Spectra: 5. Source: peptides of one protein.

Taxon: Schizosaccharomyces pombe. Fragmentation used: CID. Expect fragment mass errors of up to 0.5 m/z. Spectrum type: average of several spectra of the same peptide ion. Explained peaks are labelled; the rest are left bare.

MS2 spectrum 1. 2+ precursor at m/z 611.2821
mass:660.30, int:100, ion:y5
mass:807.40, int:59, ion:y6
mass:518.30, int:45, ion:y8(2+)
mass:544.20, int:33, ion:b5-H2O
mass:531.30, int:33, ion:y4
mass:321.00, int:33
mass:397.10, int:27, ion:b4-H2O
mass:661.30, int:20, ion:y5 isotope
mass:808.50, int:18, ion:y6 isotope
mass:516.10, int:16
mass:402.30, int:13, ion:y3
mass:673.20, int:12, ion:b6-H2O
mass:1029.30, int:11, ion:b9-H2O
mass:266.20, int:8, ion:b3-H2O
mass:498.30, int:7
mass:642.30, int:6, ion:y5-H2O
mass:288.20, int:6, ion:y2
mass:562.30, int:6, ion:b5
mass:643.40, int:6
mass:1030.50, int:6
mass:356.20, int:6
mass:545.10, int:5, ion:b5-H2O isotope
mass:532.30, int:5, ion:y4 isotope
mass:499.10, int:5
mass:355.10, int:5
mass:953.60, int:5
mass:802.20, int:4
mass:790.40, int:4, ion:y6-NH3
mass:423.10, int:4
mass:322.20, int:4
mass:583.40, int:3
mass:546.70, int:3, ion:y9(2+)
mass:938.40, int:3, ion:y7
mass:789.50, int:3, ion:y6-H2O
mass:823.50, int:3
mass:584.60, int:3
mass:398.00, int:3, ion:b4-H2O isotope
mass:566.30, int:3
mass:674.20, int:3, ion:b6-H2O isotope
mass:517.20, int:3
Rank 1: EGPMFEENLR - very high, 99%

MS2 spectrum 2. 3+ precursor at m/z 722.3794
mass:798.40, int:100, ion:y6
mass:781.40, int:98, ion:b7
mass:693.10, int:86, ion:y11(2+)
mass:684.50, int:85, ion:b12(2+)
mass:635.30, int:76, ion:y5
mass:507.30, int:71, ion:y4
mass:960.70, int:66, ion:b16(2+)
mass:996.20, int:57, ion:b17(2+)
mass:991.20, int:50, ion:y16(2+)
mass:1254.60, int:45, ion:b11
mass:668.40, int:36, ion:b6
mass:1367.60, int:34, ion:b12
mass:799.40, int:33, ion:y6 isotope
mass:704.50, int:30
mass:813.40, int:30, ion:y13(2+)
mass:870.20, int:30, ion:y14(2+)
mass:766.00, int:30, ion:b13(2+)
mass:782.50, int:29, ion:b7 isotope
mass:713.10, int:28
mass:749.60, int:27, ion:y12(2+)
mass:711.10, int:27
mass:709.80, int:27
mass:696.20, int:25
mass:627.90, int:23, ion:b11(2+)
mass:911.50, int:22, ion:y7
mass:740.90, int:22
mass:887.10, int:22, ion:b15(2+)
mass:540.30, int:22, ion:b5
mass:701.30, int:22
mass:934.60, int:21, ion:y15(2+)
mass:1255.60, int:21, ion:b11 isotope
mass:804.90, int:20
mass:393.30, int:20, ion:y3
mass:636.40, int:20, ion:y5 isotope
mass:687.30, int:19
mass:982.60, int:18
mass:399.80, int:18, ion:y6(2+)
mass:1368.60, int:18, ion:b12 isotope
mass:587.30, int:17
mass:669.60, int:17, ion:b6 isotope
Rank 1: ALLELQISQEELYQNFAR - very high, 99%

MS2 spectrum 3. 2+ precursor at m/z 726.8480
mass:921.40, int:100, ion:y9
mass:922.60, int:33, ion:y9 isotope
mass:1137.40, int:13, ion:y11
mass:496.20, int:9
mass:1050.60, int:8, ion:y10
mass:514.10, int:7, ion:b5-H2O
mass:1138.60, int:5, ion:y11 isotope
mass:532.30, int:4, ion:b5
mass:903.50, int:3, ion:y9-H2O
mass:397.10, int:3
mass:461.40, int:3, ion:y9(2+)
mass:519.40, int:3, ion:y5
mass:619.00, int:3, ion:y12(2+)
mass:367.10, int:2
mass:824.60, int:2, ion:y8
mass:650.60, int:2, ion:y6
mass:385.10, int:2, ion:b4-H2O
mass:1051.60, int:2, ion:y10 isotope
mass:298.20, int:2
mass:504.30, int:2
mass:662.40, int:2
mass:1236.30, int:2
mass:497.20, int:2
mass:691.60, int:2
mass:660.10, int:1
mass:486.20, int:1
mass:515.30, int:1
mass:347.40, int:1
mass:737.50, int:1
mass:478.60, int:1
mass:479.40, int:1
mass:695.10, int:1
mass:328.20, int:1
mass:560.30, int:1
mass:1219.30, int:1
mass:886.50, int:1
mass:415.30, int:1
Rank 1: ESVSEPSSMTALSK - very high, 99%

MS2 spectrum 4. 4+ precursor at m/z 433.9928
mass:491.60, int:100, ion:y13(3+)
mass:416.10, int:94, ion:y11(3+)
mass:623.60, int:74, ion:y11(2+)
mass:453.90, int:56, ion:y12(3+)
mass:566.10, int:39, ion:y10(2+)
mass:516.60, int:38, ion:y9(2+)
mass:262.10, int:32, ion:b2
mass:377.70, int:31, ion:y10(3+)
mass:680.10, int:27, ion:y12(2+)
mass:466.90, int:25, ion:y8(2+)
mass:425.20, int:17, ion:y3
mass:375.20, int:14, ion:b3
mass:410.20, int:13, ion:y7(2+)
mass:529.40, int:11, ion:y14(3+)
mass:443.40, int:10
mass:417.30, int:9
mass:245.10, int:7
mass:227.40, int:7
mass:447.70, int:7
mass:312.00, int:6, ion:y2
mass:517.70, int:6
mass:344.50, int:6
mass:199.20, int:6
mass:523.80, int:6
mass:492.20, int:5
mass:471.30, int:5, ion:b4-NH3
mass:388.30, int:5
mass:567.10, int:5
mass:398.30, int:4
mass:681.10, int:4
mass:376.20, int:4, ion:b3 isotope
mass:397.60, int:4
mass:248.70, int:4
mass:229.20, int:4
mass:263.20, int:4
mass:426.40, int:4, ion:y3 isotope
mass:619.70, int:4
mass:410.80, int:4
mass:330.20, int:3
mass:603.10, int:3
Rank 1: FNILDVVLHADAIHR - very high, 99%

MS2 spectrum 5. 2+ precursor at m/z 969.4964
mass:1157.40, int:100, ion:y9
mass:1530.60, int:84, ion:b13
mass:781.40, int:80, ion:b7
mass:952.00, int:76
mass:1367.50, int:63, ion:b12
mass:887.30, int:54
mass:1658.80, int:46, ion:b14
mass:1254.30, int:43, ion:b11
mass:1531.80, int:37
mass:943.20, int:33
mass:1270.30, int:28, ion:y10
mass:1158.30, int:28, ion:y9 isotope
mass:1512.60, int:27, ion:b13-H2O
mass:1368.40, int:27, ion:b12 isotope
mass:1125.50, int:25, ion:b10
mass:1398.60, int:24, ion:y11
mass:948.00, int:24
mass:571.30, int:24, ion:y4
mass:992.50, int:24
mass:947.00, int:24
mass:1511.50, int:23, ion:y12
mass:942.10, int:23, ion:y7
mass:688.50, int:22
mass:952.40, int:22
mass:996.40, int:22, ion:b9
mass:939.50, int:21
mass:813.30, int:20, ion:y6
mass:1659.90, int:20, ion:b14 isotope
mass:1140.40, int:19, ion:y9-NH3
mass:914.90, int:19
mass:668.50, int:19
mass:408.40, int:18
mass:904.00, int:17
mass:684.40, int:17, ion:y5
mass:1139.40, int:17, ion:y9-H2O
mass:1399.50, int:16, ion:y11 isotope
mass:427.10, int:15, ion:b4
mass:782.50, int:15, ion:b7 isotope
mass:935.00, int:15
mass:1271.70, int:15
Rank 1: ALLELQISQEELYQNF - very high, 99%

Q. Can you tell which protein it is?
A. Elongation factor 2 (eft201, O14460).

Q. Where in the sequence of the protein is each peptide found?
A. ALLELQISQEELYQNF (163-178), ALLELQISQEELYQNFAR (163-180), ESVSEPSSMTALSK (565-578), EGPMFEENLR (673-682), FNILDVVLHADAIHR (686-700).

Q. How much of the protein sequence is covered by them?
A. Residue count: 57 covered of 842 total (7%).